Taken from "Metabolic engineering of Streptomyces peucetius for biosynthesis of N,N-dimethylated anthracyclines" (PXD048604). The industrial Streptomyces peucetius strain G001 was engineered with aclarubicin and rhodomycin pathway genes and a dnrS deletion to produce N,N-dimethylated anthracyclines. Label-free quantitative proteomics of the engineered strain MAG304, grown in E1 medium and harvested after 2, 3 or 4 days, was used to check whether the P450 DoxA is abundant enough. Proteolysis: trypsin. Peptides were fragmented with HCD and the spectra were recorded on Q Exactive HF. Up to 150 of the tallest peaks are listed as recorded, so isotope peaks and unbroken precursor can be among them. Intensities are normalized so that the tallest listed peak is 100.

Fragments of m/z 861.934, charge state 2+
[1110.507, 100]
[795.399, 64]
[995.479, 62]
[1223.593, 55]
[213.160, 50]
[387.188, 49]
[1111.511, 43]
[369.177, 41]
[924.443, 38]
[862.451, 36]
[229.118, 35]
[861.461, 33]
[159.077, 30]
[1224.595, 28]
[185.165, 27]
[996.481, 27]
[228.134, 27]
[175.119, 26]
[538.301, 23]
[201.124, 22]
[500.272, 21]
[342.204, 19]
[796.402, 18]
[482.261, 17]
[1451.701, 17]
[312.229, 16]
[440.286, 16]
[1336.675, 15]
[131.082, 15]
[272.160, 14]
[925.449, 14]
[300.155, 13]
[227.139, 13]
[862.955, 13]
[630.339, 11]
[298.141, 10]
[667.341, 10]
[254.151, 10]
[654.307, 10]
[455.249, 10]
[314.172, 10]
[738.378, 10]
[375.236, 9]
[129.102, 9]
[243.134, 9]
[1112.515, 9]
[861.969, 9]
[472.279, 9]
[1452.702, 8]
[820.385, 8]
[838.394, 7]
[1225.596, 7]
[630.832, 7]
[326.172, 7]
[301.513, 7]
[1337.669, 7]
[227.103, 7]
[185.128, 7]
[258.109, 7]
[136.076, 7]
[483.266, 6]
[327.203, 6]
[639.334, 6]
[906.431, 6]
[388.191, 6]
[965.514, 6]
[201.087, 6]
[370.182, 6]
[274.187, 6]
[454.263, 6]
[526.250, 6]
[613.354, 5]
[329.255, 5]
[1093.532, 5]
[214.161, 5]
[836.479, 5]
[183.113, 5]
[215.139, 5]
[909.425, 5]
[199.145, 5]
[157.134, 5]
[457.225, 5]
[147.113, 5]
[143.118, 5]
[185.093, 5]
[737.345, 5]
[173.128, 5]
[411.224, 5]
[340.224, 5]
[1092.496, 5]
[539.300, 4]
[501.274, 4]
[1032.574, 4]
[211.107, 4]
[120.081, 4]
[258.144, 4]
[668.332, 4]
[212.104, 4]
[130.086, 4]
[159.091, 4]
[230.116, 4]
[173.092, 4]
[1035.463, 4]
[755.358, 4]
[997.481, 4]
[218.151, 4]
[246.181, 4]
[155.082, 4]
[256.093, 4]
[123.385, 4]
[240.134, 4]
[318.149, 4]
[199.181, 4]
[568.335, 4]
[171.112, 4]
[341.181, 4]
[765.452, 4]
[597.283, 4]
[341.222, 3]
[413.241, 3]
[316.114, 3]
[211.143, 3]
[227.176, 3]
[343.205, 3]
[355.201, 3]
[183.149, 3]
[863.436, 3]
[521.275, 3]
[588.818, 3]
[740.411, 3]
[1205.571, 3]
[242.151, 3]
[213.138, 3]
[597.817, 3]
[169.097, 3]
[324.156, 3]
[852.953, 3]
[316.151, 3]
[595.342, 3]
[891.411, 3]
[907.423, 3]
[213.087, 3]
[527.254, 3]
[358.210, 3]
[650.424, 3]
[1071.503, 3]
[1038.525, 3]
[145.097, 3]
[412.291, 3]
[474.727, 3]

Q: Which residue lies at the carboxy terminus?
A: Arginine, written R.

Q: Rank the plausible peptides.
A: SAIDLLDAEGAEYTVR, probability 0.99

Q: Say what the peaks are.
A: y10 = 1110.507; y7 = 795.399; y9 = 995.479; y11 = 1223.593; b4 = 387.188; y10 M+1 = 1111.511; b4-H2O = 369.177; y8 = 924.443; int ID = 229.118; b2 = 159.077; y11 M+1 = 1224.595; y9 M+1 = 996.481; y1 = 175.119; y4 = 538.301; int TV = 201.124; b5 = 500.272; int IDL = 342.204; y7 M+1 = 796.402; b5-H2O = 482.261; y13 = 1451.701; y12 = 1336.675; a2 = 131.082; b3 = 272.160; y8 M+1 = 925.449; int AID = 300.155; y5 = 667.341; b3-H2O = 254.151; y6 = 738.378; y3 = 375.236; y10 M+2 = 1112.515; a5 = 472.279; y13 M+1 = 1452.702; y11 M+2 = 1225.596; y12 M+1 = 1337.669; int AI = 185.128; int AEG = 258.109; Y immonium = 136.076; b5-H2O M+1 = 483.266; y8-H2O = 906.431; b4 M+1 = 388.191; int AE = 201.087; b4-H2O M+1 = 370.182; y2 = 274.187; b6 = 613.354; int TV-H2O = 183.113; int AI-CO = 157.134; int TV-CO = 173.128; y10-H2O = 1092.496; y4 M+1 = 539.300; b5 M+1 = 501.274; int AE-CO = 173.092; y9 M+2 = 997.481; int LL-CO = 199.181; int AIDL = 413.241; int DAE = 316.114; int LL = 227.176; int IDL M+1 = 343.205; y4-NH3 = 521.275; y11-H2O = 1205.571; b6-H2O = 595.342; y8-NH3 = 907.423; y3-NH3 = 358.210

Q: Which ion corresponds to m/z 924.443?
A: m/z 924.443 is labelled y8, which refers to the last 8 residues (EGAEYTVR), charge 1+.

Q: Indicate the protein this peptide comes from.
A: Arsenate reductase family protein (OGH68_09715, A0ABY6I435), residues 14 to 29.

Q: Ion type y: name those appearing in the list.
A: y1, y2, y3, y4, y5, y6, y7, y8, y9, y10, y11, y12 and y13.